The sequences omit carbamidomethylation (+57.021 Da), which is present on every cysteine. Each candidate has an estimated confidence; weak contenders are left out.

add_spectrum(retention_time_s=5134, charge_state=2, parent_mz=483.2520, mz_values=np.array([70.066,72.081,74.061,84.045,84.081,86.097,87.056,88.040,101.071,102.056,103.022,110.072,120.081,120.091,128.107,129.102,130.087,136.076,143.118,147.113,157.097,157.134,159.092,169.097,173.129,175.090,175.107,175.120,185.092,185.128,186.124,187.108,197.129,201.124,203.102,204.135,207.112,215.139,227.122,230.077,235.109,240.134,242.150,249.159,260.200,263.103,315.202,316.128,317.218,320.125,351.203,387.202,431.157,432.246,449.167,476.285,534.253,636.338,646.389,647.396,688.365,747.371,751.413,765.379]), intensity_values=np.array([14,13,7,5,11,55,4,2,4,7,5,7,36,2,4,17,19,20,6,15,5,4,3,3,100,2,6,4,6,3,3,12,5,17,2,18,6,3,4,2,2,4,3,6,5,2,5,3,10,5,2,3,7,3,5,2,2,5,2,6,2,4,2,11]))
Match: SIEGFDIGK
Probability correct: 0.99
Mods: none; Chemical formula: C43H68N10O15; Mass error: +3.0 ppm; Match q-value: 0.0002; Protein: Vesicle-fusing ATPase (nsf-1, Q94392); Protein positions: 220-228; Precursor neutral mass: 964.489 Da; Order taken from the database: S1-I2, G4-F5
Fragment annotation: 147.113 y1, 204.135 y2, 317.218 y3, 432.246 y4, 636.338 y6, 765.379 y7, 201.124 b2, 534.253 b5, 129.102 y1-18, 130.087 y1-17, 186.124 y2-18, 187.108 y2-17, 747.371 y7-18, 173.129 a2, 235.109 FD-28 internal, 263.103 FD internal, 320.125 GFD internal, 449.167 EGFD internal, 84.045 Imm-E-18, 84.081 Imm-K-17, 86.097 Imm-L/I, 88.040 Imm-D, 102.056 Imm-E, 120.081 Imm-F

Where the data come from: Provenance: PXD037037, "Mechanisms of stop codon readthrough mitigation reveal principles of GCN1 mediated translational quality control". Organisms in this study: Caenorhabditis elegans and Homo sapiens. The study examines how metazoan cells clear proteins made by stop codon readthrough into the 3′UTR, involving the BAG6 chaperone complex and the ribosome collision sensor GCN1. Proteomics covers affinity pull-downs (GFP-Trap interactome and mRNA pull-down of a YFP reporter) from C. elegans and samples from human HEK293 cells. Digest: trypsin. Fragment spectra were generated by HCD and measured on Q Exactive HF.